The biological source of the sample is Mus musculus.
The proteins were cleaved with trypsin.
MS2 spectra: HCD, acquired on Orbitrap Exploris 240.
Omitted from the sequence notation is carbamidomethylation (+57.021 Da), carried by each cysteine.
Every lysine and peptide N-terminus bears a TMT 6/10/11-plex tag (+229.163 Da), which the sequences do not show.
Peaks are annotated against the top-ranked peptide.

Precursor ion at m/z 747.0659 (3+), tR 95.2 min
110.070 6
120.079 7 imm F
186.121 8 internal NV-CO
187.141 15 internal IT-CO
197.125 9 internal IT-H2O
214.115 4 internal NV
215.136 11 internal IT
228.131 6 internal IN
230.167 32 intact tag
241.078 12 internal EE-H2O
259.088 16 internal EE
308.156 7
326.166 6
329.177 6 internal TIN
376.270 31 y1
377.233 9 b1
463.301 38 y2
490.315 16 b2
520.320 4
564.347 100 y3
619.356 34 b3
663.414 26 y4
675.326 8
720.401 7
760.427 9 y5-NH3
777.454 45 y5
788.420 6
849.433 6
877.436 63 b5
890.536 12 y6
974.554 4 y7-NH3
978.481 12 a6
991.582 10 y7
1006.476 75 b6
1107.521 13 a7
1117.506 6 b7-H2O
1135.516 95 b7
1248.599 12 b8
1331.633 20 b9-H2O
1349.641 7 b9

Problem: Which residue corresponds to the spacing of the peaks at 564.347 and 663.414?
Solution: Observed difference: 99.067. Matching residue: valine (V). Residue mass: 99.068.

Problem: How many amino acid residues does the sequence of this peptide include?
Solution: Residue count: 15.

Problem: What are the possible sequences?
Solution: FLEEEEEITINVTSK
ID confidence: high, 99%

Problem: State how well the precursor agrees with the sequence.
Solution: Calculated m/z: 747.0752; error: -12.4 ppm.

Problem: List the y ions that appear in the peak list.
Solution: y1, y2, y3, y4, y5, y6 and y7.